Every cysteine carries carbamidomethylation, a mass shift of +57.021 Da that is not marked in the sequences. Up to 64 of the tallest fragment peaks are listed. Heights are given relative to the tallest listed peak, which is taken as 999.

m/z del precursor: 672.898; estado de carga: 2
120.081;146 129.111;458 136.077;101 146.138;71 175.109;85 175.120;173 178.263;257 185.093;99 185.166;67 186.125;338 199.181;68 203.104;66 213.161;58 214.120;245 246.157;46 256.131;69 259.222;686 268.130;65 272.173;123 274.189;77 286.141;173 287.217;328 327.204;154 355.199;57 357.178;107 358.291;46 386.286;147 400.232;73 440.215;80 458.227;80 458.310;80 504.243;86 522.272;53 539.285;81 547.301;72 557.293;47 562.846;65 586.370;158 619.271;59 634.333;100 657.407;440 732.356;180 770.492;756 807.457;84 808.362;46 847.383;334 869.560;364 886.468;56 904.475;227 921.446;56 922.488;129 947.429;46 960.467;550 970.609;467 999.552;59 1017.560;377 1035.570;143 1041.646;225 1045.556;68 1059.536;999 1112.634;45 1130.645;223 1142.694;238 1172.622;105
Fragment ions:
175.120,y(1) +R
274.189,y(2) +V
458.310,y(4) +AI
586.370,y(5) +Q
657.407,y(6) +A
770.492,y(7) +L
869.560,y(8) +V
970.609,y(9) +T
1041.646,y(10) +A
1142.694,y(11) +T
203.104,b(2) +TT
562.846,y(11)-18^2+
185.093,b(2)-18
286.141,b(3)-18
357.178,b(4)-18
458.227,b(5)-18
557.293,b(6)-18
175.109,a(2)
Sequence: TTTATVLAQAIVR
Chance of being right: 0.99
Modified residues: none; Formula: C58H105N17O19; Monoisotopic mass: 1343.7773 Da; Cleavages seen: 10 of 12; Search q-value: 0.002; Protein match: Chaperonin GroEL 1 (groEL1, Q2KBZ7); Position in protein: 89-101; Taxon: Rhizobium etli; Neutral mass: 1343.781 Da; Termini: one end was not made by the enzyme; Stretches of unproven order: A10-I11

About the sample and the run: Sample species: Rhizobium etli CFN 42. The sample: strain: CFN42; material: bacteroids from root nodules; setting: symbiosis with Phaseolus vulgaris; time: 18 days post-inoculation. Proteins were digested with trypsin. Mass spectrometer LTQ, fragmentation HCD.